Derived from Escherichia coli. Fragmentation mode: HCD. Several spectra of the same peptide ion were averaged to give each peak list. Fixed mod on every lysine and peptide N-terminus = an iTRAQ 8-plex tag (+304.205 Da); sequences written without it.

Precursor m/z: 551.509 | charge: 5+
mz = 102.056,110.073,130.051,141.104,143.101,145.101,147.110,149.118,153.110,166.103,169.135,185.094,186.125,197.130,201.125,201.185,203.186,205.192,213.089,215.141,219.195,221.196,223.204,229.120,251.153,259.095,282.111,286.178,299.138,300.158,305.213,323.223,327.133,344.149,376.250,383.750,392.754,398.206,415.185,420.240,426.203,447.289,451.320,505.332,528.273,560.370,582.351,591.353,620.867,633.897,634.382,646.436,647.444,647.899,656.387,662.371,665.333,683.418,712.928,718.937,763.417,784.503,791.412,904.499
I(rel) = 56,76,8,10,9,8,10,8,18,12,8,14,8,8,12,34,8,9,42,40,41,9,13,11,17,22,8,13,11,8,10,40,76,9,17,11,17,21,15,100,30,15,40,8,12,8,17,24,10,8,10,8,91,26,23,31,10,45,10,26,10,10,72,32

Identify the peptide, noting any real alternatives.
DLEEIPDNVIADLDIHPVK (99%)

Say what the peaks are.
102.056 -> E immonium, 110.073 -> H immonium, 300.158 -> int. IAD, 305.213 -> tag ion, 327.133 -> int. PDN, 344.149 -> int. DLD, 392.754 -> y4²⁺, 415.185 -> int. ADLD, 420.240 -> b1, 426.203 -> int. PDNV, 451.320 -> y1, 505.332 -> a2, 620.867 -> y8²⁺, 647.444 -> y3, 656.387 -> y9²⁺, 662.371 -> b3, 712.928 -> y10²⁺, 763.417 -> a4, 784.503 -> y4, 791.412 -> b4, 904.499 -> b5